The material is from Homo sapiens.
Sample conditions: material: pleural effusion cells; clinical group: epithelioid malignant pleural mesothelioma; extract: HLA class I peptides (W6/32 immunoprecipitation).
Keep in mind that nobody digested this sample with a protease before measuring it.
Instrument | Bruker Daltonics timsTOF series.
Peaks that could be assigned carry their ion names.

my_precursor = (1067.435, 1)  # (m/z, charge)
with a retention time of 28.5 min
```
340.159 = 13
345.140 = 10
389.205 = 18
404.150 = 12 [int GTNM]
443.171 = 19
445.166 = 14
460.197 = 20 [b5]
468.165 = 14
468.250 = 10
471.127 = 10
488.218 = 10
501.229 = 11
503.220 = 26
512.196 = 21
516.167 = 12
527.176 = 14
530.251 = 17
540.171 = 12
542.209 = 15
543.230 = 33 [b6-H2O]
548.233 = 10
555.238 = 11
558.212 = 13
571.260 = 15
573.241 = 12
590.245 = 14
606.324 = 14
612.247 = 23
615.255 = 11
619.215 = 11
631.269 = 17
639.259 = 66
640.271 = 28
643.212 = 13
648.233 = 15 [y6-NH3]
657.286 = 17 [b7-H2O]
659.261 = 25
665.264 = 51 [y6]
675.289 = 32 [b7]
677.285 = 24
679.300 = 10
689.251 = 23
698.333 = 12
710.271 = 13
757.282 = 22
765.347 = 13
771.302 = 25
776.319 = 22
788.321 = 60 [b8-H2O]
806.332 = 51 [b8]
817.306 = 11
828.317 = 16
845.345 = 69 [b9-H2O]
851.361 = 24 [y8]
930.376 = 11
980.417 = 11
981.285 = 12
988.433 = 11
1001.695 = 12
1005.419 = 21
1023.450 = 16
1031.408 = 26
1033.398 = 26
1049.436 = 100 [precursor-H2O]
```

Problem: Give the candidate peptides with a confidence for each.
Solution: ESSVGTNMGW - 99%

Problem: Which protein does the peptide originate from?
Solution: RRP15-like protein (RRP15, Q9Y3B9), residues 83 to 92.

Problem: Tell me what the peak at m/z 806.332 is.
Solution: For m/z 806.332, the assignment is b8: the first 8 residues (ESSVGTNM), charge 1+.

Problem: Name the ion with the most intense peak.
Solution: m/z 1049.436 is labelled precursor-H2O, which refers to the whole peptide after loss of water.

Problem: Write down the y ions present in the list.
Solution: y6 and y8.